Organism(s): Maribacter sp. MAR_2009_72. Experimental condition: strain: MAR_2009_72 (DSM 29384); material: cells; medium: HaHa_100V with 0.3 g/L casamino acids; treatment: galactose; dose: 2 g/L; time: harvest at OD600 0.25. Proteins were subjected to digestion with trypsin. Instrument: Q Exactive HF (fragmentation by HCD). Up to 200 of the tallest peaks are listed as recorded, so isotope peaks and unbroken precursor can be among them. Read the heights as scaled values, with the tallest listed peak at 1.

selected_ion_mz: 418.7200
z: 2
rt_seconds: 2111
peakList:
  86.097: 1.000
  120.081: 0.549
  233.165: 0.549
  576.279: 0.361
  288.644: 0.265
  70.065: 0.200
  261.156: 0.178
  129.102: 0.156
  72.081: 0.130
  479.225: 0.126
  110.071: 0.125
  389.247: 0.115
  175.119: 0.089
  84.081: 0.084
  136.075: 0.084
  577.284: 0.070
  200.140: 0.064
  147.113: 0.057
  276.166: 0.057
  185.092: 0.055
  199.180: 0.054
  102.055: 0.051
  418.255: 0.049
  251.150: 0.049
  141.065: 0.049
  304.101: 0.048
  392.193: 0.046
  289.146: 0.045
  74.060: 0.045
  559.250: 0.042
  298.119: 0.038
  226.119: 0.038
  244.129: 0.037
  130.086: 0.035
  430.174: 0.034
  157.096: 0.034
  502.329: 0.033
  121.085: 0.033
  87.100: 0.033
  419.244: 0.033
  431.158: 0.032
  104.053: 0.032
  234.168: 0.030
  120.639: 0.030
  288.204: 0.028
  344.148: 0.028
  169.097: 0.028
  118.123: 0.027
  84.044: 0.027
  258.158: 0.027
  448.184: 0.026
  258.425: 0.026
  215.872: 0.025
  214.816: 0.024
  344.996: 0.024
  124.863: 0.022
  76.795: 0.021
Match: LFPSMNK (confidence 99%)
Elemental formula: C38H61N9O10S | Bonds covered: 5 of 6 | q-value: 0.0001 | Residues whose order the peaks leave open: L1-F2
Assigned peaks: {"147.113": "y1 +K", "392.193": "y3 +MN", "479.225": "y4 +S", "288.644": "y5^2 +P", "261.156": "b2 +LF", "576.279": "b5 +PSM", "129.102": "y1-H2O", "130.086": "y1-NH3", "244.129": "y2-NH3", "559.250": "y5-NH3", "233.165": "a2", "157.096": "internal PS-CO", "185.092": "internal PS", "430.174": "internal PSMN", "70.065": "imm(P)", "84.081": "imm(K-NH3)", "86.097": "imm(L/I)", "104.053": "imm(M)", "120.081": "imm(F)", "87.100": "imm(L/I) iso1", "121.085": "imm(F) iso1", "234.168": "a2 iso1", "289.146": "y5^2 iso1", "577.284": "b5 iso1"}